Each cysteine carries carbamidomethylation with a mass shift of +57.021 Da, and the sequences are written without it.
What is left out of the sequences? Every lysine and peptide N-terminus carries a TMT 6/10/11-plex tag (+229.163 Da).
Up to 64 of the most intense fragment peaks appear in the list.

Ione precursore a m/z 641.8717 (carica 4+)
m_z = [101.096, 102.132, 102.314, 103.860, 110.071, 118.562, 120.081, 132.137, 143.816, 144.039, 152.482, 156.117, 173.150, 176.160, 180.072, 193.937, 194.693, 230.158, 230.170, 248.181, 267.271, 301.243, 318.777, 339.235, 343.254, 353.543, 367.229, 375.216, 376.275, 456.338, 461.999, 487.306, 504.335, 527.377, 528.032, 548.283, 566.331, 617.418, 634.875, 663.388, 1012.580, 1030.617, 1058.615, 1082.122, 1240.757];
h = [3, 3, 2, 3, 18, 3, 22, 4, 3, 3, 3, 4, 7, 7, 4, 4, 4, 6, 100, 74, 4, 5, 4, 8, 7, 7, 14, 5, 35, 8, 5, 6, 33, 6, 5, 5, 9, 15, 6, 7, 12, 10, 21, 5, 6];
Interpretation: HYGNKPIGM[Oxidation]GGTFIIQK, 90%
Modifications: oxidation on M9; Formula: C109[13C]12H193N26[15N]3O29S; Calculated monoisotopic mass: 2563.4553 Da; Error: +0.9 ppm; Matched intensity: 57%; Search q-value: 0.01; Protein match: Ester hydrolase C11orf54 (C11orf54, Q9H0W9); Order taken from the database: Y2-K5, P6-I7, M9-I14
Ions assigned: 230.17 tag ion, 376.28 y1, 504.34 y2, 120.08 immonium F, 1058.62 b5, 110.07 immonium H, 617.42 y3, 367.23 b1, 1030.62 a5, 339.24 a1, 663.39 b8^2+, 353.54 b5^3+, 634.88 b7^2+, 487.31 y2-NH3

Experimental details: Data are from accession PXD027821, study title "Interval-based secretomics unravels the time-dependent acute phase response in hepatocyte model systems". This one is from Homo sapiens. Sample conditions: material: secretome (cell culture supernatant). Enzymatic digestion was performed using trypsin. The mass spectrometer used for acquisition was Q Exactive.